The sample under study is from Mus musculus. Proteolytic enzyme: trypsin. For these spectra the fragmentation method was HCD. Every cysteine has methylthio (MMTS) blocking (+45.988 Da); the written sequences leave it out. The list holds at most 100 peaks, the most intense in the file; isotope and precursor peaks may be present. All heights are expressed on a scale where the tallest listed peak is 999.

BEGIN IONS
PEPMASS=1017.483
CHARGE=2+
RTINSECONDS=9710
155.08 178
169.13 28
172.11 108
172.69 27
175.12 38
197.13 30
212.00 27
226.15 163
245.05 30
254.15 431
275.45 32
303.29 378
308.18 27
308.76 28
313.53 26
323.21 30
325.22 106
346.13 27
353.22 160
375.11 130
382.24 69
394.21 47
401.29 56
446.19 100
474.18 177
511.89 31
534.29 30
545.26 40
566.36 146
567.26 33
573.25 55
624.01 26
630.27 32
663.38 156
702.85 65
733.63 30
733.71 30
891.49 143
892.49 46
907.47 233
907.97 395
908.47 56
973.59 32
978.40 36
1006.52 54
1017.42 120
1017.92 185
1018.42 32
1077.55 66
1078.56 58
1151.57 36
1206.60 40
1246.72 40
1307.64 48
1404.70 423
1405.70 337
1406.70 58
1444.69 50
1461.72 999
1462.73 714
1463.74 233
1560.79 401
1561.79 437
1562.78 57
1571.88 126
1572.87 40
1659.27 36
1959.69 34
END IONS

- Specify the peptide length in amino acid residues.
  Peptide length = 19 residues.

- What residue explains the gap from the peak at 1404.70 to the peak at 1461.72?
  That is a gap of 57.02, so it matches glycine (G) (residue mass 57.02).

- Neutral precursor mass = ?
  Computed: 2032.951 Da. Method: (m/z − 1.00728) × 2.

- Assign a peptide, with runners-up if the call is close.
  CAPGVVGPTEADIDFDIIR, 0.99

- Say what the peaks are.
  1461.72 → y13
1462.73 → y13 iso1
1561.79 → y14 iso1
254.15 → internal PGV
1404.70 → y12
1560.79 → y14
907.97 → y17 2+ iso1
1405.70 → y12 iso1
1463.74 → y13 iso2
907.47 → y17 2+
155.08 → internal PG
474.18 → b5
353.22 → internal PGVV
663.38 → y5
891.49 → y7
375.11 → b4
446.19 → a5
1077.55 → y9
702.85 → y12 2+
1078.56 → y9 iso1
1406.70 → y12 iso2
1562.78 → y14 iso2
401.29 → y3
908.47 → y17 2+ iso2
573.25 → b6
1006.52 → y8
1444.69 → y13-NH3
1307.64 → y11
892.49 → y7 iso1
1206.60 → y10
545.26 → a6
175.12 → y1
630.27 → b7

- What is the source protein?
  Filamin-A (Flna, Q8BTM8), residues 810 to 828.

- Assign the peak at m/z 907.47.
  The signal at m/z 907.47 corresponds to y17 2+, namely the last 17 residues (PGVVGPTEADIDFDIIR), charge 2+.